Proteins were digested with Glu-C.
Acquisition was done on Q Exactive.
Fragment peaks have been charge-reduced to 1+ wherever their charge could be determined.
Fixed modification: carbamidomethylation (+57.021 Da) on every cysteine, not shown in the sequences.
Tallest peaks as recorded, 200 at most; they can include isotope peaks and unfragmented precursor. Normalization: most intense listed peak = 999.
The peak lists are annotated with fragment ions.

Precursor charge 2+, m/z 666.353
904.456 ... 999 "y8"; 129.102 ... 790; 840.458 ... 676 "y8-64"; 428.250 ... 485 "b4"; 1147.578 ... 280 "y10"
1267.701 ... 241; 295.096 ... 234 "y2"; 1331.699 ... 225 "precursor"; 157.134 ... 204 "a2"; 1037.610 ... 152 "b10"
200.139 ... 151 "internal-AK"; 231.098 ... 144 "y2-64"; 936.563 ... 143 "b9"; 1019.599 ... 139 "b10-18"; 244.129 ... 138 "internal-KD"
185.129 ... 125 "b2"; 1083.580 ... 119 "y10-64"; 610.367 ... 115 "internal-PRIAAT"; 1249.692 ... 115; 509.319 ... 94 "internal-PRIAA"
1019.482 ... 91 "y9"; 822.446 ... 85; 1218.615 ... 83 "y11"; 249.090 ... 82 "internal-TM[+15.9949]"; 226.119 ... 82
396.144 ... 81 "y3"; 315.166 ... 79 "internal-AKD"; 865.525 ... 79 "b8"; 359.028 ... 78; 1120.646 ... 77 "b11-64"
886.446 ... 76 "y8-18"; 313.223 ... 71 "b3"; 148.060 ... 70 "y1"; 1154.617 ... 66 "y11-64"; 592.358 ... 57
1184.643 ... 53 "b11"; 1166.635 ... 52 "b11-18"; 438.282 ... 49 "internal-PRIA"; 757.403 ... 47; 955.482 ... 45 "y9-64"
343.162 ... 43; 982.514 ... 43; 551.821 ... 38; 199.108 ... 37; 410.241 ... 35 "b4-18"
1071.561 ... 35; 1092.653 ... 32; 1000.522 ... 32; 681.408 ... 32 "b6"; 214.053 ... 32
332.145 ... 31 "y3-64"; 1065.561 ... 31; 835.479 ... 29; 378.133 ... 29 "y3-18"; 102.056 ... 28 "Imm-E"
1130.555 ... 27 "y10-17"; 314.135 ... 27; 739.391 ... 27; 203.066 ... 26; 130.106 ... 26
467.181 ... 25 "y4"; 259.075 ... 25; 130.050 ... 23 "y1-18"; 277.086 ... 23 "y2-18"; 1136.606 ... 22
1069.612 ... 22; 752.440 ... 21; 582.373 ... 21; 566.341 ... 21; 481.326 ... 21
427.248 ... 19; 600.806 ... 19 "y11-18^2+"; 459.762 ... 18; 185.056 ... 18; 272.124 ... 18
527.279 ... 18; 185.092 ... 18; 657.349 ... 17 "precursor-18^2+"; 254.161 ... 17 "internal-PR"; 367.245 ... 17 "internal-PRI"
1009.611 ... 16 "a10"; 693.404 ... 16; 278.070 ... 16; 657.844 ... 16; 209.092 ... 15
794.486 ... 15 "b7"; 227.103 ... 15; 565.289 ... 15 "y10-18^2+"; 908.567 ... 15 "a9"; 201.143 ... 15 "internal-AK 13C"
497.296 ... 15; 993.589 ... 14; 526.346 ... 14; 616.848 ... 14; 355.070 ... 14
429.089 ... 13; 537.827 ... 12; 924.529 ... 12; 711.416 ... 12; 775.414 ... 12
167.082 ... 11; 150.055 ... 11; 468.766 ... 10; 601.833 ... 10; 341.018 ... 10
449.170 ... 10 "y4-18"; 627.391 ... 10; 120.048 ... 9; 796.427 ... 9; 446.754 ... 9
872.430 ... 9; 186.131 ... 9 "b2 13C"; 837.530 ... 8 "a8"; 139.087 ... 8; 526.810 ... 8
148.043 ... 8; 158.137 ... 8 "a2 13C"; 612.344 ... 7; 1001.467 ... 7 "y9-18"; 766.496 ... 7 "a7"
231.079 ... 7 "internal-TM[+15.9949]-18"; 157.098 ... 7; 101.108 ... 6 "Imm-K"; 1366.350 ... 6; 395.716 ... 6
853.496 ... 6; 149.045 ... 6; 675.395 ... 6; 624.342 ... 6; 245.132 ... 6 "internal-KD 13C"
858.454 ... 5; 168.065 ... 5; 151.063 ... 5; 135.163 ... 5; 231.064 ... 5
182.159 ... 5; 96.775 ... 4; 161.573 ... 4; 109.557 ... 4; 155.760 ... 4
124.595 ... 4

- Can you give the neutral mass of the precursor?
  Multiplying (m/z − 1.00728) by 2 gives a neutral mass of 1330.691 Da.

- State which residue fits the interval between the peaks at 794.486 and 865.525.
  The residue mass of alanine (A) is 71.037, which matches the gap of 71.039.

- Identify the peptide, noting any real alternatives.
  LAKDPRIAATM[+15.9949]E
Reliability: 99%
Alternatives: none in contention

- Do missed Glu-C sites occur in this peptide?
  Zero.